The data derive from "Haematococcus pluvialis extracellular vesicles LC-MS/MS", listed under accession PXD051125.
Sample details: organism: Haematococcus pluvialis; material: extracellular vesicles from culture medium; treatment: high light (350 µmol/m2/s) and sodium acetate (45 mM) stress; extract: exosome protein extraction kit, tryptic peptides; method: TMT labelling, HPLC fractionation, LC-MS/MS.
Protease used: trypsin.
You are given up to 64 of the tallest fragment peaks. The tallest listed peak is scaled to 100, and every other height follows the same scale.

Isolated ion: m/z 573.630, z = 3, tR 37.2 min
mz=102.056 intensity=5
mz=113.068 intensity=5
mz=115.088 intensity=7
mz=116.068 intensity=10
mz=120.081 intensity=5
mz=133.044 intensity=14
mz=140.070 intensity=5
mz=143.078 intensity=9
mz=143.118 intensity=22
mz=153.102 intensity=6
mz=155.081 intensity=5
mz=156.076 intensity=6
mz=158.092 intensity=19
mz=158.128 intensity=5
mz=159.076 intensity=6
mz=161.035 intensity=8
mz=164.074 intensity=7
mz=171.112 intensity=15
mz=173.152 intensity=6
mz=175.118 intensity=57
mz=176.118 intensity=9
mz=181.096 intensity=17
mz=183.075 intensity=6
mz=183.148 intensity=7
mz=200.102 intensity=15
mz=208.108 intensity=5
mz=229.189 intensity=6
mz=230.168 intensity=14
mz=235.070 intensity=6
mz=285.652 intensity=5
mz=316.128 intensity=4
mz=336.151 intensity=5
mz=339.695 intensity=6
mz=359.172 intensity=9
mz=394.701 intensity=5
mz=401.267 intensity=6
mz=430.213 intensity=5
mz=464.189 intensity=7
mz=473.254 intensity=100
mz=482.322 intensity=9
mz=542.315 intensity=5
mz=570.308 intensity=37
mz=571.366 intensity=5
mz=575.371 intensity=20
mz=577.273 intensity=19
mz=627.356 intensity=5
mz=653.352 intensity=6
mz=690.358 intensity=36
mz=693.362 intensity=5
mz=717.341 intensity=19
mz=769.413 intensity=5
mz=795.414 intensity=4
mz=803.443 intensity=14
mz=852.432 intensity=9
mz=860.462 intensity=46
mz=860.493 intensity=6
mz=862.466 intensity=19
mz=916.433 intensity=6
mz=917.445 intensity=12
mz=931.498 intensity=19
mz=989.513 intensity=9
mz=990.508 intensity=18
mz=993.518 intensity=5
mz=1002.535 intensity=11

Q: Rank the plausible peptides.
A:
1. (+229.16)-GADPM(+15.99)AAGLLIEC(+57.02)R (confidence 0.99)

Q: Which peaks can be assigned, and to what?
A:
| m/z | ion |
|---|---|
| 102.06 | immonium E |
| 143.12 | int GL-CO |
| 158.09 | y1-NH3 |
| 171.11 | int GL |
| 175.12 | y1 |
| 200.10 | int AAG |
| 230.17 | tag ion |
| 464.19 | y3 |
| 473.25 | b3 |
| 570.31 | b4 |
| 577.27 | y4 |
| 690.36 | y5 |
| 717.34 | b5 |
| 795.41 | b7-CH4SO |
| 803.44 | y6 |
| 852.43 | b8-CH4SO |
| 860.46 | y7 |
| 916.43 | b8 |
| 931.50 | y8 |
| 1002.54 | y9 |

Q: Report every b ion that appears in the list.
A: b3, b4, b5 and b8.

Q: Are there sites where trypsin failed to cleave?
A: No, none.

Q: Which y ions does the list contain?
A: y1, y3, y4, y5, y6, y7, y8 and y9.

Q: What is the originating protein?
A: D-lactate dehydrogenase (cytochrome) (HaLaN_29746, A0A6A0AFJ1, Haematococcus lacustris), residues 216 to 229; it is shared, with other genes numbering 1.